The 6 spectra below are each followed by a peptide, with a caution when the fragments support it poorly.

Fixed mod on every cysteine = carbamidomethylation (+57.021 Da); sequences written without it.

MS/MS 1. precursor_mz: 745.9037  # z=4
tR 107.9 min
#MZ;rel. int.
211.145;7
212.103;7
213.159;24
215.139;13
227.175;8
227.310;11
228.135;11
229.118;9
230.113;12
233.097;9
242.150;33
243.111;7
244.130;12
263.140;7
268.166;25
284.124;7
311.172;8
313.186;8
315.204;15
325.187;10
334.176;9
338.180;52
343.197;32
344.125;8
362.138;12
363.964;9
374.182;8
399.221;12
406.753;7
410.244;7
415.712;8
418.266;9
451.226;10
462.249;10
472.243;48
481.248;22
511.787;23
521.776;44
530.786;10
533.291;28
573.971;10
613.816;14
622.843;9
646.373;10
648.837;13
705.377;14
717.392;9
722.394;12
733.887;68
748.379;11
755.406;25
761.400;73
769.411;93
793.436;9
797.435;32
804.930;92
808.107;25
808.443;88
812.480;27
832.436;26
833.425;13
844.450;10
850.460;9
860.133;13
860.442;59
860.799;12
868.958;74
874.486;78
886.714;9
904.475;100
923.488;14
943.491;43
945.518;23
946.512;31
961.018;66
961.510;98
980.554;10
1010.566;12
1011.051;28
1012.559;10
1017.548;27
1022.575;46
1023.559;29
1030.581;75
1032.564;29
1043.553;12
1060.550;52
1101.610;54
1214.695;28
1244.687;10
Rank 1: TRMPFNLTVLAQAAGLAALEDTEHVRR
Conf.: 0.99
Could also be: none found
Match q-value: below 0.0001
Fragment ions: y17++ at 904.475 | b8 at 961.510 | y14++ at 769.411 | y15++ at 804.930 | y16++ at 868.958 | y13++ at 733.887 | y18++ at 961.018 | b7 at 860.442 | b9 at 1060.550 | b8-H2O++ at 472.243 | b9-H2O++ at 521.776 | b8-H2O at 943.491 | int. AGL at 242.150 | y6 at 797.435 | a9 at 1032.564 | y23+++ at 832.436 | int. VL at 213.159 | b8++ at 481.248 | y12++ at 705.377 | y11++ at 648.837 | int. LT at 215.139 | y6++ at 399.221 | b9-NH3 at 1043.553 | y19++ at 1010.566 | b13++ at 722.394 | int. NL at 228.135 | b11 at 1244.687 | b9++ at 530.786 | b11++ at 622.843 | b6++ at 374.182 | int. LAQ at 313.186
Probable second peptide in the scan: SVGVVANQPAVLAGVLDIDASIK, charge 3, m/z 746.09; its peaks: b3 at 244.130 | b4 at 343.197 | y4 at 418.266 | y5 at 533.291 | y6 at 646.373 | b8 at 755.406 | y7 at 761.400 | y8 at 874.486 | y10 at 1030.581 | y11 at 1101.610 | y12 at 1214.695

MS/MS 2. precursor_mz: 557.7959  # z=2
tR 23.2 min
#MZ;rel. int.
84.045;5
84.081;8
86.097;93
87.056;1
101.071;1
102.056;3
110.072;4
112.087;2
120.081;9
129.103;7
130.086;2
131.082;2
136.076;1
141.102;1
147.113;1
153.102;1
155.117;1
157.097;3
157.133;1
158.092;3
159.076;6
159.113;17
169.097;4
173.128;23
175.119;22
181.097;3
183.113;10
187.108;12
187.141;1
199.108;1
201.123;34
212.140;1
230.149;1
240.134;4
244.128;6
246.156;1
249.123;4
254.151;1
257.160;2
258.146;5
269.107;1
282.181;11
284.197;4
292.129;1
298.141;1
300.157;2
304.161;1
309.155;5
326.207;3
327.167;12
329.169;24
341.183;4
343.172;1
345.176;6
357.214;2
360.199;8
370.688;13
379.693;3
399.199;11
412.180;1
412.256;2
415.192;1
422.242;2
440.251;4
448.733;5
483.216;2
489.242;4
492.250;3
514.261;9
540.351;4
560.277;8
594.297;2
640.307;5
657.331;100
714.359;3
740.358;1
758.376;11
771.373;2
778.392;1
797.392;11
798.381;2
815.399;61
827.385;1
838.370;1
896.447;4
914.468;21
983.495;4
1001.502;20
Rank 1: ISVGTPAENAR
Conf.: 0.99
Could also be: none found
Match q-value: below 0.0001
Fragment ions: y6 at 657.331 | Imm-L/I at 86.097 | y8 at 815.399 | b2 at 201.123 | y6++ at 329.169 | a2 at 173.128 | y1 at 175.119 | y9 at 914.468 | y10 at 1001.502 | int. SV-CO at 159.113 | y7-H2O++ at 370.688 | int. GTPA at 327.167 | int. SV at 187.108 | y8-H2O++ at 399.199 | b3-H2O at 282.181 | y7 at 758.376 | y8-H2O at 797.392 | b2-H2O at 183.113 | y5 at 560.277 | y3 at 360.199 | int. VG-CO at 129.103 | int. SVGT at 345.176 | int. GT at 159.076 | int. SVG at 244.128 | int. VGT at 258.146 | y9-H2O++ at 448.733 | y6-NH3 at 640.307 | Imm-E-H2O at 84.045 | y4 at 489.242 | b5-H2O at 440.251 | int. VGT-H2O at 240.134 | y10-H2O at 983.495 | int. PA at 169.097 | y7++ at 379.693 | int. VG at 157.097 | y1-NH3 at 158.092 | y10-H2O++ at 492.250 | int. TP-H2O at 181.097 | Imm-E at 102.056 | y8-NH3 at 798.381 | int. GT-CO at 131.082 | int. PAENA at 483.216 | Imm-R-NH3 at 112.087 | b4 at 357.214 | int. PAE at 298.141 | y3-NH3 at 343.172 | y2 at 246.156 | int. PA-CO at 141.102 | Imm-N at 87.056 | int. TP at 199.108 | int. PAEN at 412.180

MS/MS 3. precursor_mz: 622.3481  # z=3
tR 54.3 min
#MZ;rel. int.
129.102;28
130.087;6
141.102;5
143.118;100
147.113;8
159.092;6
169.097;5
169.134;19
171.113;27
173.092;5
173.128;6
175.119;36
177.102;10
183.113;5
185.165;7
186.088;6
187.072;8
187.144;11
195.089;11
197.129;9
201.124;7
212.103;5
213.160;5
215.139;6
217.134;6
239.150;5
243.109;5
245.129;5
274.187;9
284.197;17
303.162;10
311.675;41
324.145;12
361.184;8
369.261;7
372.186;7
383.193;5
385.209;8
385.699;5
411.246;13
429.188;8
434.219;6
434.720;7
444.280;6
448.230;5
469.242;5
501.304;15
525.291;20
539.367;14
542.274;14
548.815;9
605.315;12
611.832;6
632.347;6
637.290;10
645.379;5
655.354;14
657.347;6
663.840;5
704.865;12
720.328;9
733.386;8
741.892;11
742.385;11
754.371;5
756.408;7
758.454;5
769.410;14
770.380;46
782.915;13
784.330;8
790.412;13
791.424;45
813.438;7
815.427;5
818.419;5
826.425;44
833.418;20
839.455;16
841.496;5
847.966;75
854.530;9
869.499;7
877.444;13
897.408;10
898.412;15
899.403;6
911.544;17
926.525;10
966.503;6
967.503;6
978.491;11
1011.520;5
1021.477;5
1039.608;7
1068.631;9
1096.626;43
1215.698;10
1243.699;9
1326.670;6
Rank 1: GIIVRPFAGQGFPNHVR
Conf.: 0.99
Could also be: none found
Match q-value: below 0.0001
Fragment ions: a2 at 143.118 | y15++ at 847.966 | y14++ at 791.424 | y7 at 826.425 | b11 at 1096.626 | y5++ at 311.675 | y1 at 175.119 | b2 at 171.113 | y4 at 525.291 | b3 at 284.197 | b9 at 911.544 | y15-NH3++ at 839.455 | b5 at 539.367 | y6 at 769.410 | y3 at 411.246 | y14-NH3++ at 782.915 | y5-NH3 at 605.315 | y13++ at 741.892 | y5-NH3++ at 303.162 | a12 at 1215.698 | b8 at 854.530 | b12 at 1243.699 | y2 at 274.187 | a11 at 1068.631 | b11++ at 548.815 | y6++ at 385.209 | b10 at 1039.608 | int. IVR at 369.261 | int. IV-CO at 185.165 | y12 at 1326.670 | int. PF-CO at 217.134 | int. GQ at 186.088 | int. IV at 213.160 | int. GQG at 243.109 | int. PF at 245.129 | int. PN at 212.103 | int. PNHV at 448.230 | y9 at 1011.520 | y12++ at 663.840

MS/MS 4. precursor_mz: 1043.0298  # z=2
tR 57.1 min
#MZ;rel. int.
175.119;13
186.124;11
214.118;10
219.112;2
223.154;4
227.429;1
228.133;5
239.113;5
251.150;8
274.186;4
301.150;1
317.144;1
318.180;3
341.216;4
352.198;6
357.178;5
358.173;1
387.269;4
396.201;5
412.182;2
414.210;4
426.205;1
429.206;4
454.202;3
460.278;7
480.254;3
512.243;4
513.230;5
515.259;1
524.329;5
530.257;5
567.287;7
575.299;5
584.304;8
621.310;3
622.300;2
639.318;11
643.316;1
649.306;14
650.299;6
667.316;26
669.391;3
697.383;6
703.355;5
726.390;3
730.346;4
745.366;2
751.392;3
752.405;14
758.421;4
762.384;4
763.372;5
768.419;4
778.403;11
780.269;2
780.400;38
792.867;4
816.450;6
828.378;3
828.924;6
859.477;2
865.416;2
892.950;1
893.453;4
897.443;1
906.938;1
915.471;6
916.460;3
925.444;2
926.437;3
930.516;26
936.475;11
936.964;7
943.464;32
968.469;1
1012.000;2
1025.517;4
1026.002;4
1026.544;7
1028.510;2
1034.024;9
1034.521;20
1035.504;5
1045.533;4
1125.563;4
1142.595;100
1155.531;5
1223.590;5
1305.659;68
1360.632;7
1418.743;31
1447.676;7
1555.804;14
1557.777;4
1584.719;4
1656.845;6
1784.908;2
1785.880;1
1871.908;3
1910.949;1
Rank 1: NVSGATHLYPDATSFHLVR
Conf.: 0.99
Could also be: none found
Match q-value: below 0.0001
Fragment ions: y10 at 1142.595 | y11 at 1305.659 | b8 at 780.400 | b9 at 943.464 | y12 at 1418.743 | b7 at 667.316 | y8 at 930.516 | precursor-NH3++ at 1034.521 | y13 at 1555.804 | b7-H2O at 649.306 | a8 at 752.405 | y1 at 175.119 | a2 at 186.124 | a7 at 639.318 | y13++ at 778.403 | y17++ at 936.475 | b2 at 214.118 | precursor-H2O++ at 1034.024 | int. HL at 251.150 | a9 at 915.471 | y14 at 1656.845 | int. THL at 352.198 | y14++ at 828.924 | b7-NH3 at 650.299 | b6 at 530.257 | y4 at 524.329 | int. TH at 239.113 | b11 at 1155.531 | b8-NH3 at 763.372 | b6-NH3 at 513.230 | int. HLY at 414.210 | y9 at 1045.533 | y3 at 387.269 | b5 at 429.206 | b6-H2O at 512.243 | int. HL-CO at 223.154 | b8-H2O at 762.384 | y10-NH3 at 1125.563 | y2 at 274.186 | y6 at 758.421 | b9-NH3 at 926.437 | y16 at 1784.908 | y7 at 859.477 | b9-H2O at 925.444 | y9-NH3 at 1028.510 | b5-NH3 at 412.182 | int. THLY at 515.259 | b17-H2O++ at 897.443 | b3 at 301.150 | b4 at 358.173 | y16++ at 892.950 | b18 at 1910.949 | int. SGAT at 317.144

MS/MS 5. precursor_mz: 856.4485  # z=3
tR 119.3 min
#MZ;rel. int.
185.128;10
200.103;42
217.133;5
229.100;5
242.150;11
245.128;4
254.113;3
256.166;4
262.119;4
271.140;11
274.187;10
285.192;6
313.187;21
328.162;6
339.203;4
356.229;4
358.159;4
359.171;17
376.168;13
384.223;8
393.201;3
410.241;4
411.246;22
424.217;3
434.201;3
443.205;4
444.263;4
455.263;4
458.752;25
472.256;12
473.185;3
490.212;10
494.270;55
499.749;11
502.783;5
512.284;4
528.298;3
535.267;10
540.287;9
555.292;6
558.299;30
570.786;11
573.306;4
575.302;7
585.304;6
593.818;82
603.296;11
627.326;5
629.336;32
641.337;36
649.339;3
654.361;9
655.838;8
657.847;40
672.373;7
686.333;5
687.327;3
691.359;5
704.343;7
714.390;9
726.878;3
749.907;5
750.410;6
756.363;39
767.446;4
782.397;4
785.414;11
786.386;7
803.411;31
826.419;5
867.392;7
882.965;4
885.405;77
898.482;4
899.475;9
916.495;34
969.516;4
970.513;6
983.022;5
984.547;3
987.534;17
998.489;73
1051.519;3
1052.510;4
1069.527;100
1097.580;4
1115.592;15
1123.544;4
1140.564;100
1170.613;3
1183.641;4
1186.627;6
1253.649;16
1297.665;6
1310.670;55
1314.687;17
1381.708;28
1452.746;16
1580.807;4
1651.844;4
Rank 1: PMFNLTVLAQAAGLAALEDTEHVR
Conf.: 0.60
Could also be: MPFNLTVLAQAAGLAALEDTEHVR 0.15; other 0.25
Two adjacent residues could be the other way round.
Fragment ions (first sequence): y9 at 1069.527 | y10 at 1140.564 | y7 at 885.405 | y8 at 998.489 | y12 at 1310.670 | int. AQ at 200.103 | y6 at 756.363 | y5 at 641.337 | b8 at 916.495 | b7 at 803.411 | y13 at 1381.708 | y3 at 411.246 | int. LAQ at 313.187 | b9 at 987.534 | b13 at 1314.687 | y14 at 1452.746 | y11 at 1253.649 | b10 at 1115.592 | b3 at 376.168 | y10++ at 570.786 | y8++ at 499.749 | int. AQA at 271.140 | b5 at 603.296 | int. AGL at 242.150 | y2 at 274.187 | int. LA at 185.128 | b4 at 490.212 | y9++ at 535.267 | y4 at 540.287 | b8-NH3 at 899.475 | y12++ at 655.838 | int. LAQA at 384.223 | a5 at 575.302 | y7-H2O at 867.392 | b6 at 704.343 | b7-NH3 at 786.386 | b11 at 1186.627 | b13-NH3 at 1297.665 | b9-NH3 at 970.513 | int. QAAG at 328.162 | b6-H2O at 686.333 | y13++ at 691.359 | y16++ at 826.419 | y11++ at 627.326 | y19++ at 983.022 | b2 at 229.100 | b8-H2O at 898.482 | int. LAA at 256.166 | y17++ at 882.965 | y15 at 1580.807 | y9-NH3 at 1052.510 | int. FN at 262.119 | y16 at 1651.844 | y7++ at 443.205 | y15-NH3++ at 782.397 | b10-H2O at 1097.580 | b9-H2O at 969.516 | b3-H2O at 358.159 | y10-NH3 at 1123.544 | b4-NH3 at 473.185 | y9-H2O at 1051.519 | y14++ at 726.878 | y7-H2O++ at 434.201

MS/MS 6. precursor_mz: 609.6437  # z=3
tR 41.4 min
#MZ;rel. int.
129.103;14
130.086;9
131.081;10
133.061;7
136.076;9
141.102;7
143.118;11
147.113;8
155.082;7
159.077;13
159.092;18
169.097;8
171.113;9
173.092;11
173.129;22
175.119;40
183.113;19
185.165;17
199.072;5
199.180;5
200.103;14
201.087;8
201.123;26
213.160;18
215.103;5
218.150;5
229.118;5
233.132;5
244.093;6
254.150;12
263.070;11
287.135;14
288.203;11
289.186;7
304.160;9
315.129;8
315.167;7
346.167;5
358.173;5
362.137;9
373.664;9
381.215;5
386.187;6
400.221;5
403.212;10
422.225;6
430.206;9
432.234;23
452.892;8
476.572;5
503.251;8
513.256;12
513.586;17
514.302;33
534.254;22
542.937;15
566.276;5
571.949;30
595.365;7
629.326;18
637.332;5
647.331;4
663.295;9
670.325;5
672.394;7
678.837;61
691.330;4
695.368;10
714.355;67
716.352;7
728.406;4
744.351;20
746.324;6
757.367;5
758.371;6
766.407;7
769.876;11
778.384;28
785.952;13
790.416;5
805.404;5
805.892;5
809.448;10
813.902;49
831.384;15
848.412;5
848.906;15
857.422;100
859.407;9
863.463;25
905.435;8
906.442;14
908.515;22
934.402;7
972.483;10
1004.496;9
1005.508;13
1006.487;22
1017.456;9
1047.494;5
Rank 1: ISAQAHGRPFVEMPMR
Conf.: 0.99
Could also be: none found
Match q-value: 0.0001
Fragment ions: y15++ at 857.422 | y12++ at 714.355 | y11++ at 678.837 | y14++ at 813.902 | y1 at 175.119 | y15+++ at 571.949 | y13++ at 778.384 | b2 at 201.123 | y8 at 1006.487 | a2 at 173.129 | y4 at 534.254 | y6-H2O at 744.351 | b2-H2O at 183.113 | y15-NH3++ at 848.906 | y14+++ at 542.937 | int. AQ at 200.103 | int. SAQ at 287.135 | int. SA at 159.077 | b3-H2O at 254.150 | y13-NH3++ at 769.876 | int. SA-CO at 131.081 | y3 at 403.212 | y5 at 663.295 | y3-NH3 at 386.187 | int. AHGR at 422.225 | int. SAQA at 358.173 | y15-H2O++ at 848.412 | y11-NH3++ at 670.325 | int. VE at 229.118 | b4 at 400.221

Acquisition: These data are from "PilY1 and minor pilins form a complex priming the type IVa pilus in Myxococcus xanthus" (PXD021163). Sample: Myxococcus xanthus DK 1622. Cells lysed in 2% SLS at 95 °C, reduced (TCEP), alkylated (iodoacetamide), acetone precipitated, trypsin digested, C18 desalted; nanoLC C18 120 min gradient on Q Exactive Plus, data-dependent MS/MS, label-free quantification (iBAQ). Cleavage enzyme: trypsin.